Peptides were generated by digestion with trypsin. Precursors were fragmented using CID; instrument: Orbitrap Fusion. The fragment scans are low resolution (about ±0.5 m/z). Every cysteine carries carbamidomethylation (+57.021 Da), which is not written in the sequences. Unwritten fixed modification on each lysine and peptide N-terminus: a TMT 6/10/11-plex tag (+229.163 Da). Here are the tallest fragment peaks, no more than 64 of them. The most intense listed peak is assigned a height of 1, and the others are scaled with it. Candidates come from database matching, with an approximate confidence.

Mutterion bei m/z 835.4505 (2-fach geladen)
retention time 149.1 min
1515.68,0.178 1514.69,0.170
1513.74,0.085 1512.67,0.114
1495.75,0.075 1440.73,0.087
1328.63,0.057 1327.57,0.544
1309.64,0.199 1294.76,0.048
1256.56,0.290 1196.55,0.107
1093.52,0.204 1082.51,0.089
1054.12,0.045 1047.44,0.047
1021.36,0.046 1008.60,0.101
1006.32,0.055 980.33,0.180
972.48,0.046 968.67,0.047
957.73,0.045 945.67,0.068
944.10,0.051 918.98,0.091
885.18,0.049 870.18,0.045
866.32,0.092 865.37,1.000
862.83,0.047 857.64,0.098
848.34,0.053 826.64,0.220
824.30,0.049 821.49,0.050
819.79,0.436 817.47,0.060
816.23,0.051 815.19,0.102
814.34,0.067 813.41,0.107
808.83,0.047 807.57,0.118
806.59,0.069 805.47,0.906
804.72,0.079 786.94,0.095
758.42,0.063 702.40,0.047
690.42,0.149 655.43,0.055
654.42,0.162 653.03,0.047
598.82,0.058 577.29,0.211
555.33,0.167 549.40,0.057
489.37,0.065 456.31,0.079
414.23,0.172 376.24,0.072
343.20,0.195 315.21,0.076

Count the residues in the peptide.
A total of 11 residues.

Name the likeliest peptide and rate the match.
IAYLDYNNLWR - confident

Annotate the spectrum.
865.37,y_6
805.47,b_5
1327.57,y_10
1256.56,y_9
826.64,precursor-H2O²⁺
577.29,b_3
1093.52,y_8
1309.64,b_9
343.20,b_1
980.33,y_7
414.23,b_2
690.42,b_4
1196.55,b_8
866.32,y_6 13C
1082.51,b_7
456.31,y_3-H2O
315.21,a_1
1495.75,b_10
806.59,b_5 13C
549.40,a_3
1328.63,y_10 13C
848.34,y_6-NH3
702.40,y_5

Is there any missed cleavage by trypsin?
Missed cleavages: none.

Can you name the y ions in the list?
y5, y6, y7, y8, y9 and y10.